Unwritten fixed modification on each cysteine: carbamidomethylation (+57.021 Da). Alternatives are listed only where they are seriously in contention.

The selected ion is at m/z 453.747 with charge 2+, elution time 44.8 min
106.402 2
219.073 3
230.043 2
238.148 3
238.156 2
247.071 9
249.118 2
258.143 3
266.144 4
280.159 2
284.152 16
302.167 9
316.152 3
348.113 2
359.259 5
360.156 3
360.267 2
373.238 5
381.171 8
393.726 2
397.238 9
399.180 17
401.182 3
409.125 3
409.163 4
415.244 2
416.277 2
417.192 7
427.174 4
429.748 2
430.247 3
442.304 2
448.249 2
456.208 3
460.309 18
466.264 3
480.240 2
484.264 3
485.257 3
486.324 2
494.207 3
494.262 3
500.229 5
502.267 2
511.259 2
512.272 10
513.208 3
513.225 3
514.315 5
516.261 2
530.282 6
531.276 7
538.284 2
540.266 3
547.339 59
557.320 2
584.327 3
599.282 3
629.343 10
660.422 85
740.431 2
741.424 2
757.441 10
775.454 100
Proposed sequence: MDLSTLVK
ID confidence: firm
Modified residues: none; Formula: C39H71N9O13S; Calculated mass: 905.4892 Da; Bonds covered: 5 of 7; Measured neutral mass: 905.479 Da
Ion assignments:
mz,ion
775.454,y7
660.422,y6
547.339,y5
460.309,y4
757.441,y7-H2O
302.167,int. LST
247.071,b2
417.192,int. DLST
359.259,y3
360.156,b3
442.304,y4-H2O

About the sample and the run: Enzyme: trypsin.